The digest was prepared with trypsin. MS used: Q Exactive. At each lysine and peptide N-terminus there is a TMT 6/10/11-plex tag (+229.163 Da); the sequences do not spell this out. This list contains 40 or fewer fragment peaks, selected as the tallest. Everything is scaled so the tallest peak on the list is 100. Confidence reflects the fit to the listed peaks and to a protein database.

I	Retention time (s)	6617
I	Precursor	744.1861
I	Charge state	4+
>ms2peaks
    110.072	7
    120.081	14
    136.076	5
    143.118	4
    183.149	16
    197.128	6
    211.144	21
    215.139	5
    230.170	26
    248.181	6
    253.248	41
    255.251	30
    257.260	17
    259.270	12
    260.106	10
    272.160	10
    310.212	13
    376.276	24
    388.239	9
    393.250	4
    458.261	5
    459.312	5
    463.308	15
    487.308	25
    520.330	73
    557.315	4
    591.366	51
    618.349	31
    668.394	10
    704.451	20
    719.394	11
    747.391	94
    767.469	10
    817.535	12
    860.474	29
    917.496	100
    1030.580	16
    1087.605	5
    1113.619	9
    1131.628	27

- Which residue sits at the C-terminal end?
  Lysine (K)

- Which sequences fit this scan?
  {"GTVMELGITPIVTSGLVMQLLAGSK": 0.99}

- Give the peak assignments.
  internal-PI-CO (183.15) | internal-IT-H2O (197.13) | internal-PI (211.14) | internal-IT (215.14) | whole tag (230.17) | internal-MQ (260.11) | internal-GIT (272.16) | internal-PIV (310.21) | y1 (376.28) | b2 (388.24) | a3 (459.31) | y2 (463.31) | b3 (487.31) | y3 (520.33) | y4 (591.37) | b4 (618.35) | y5 (704.45) | a5 (719.39) | b5 (747.39) | y6 (817.54) | b6 (860.47) | b7 (917.50) | b8 (1030.58) | b9-H2O (1113.62) | b9 (1131.63)

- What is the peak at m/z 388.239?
  The ion b2 accounts for m/z 388.239: the first 2 residues (GT), charge 1+.

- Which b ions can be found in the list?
  b2, b3, b4, b5, b6, b7, b8 and b9.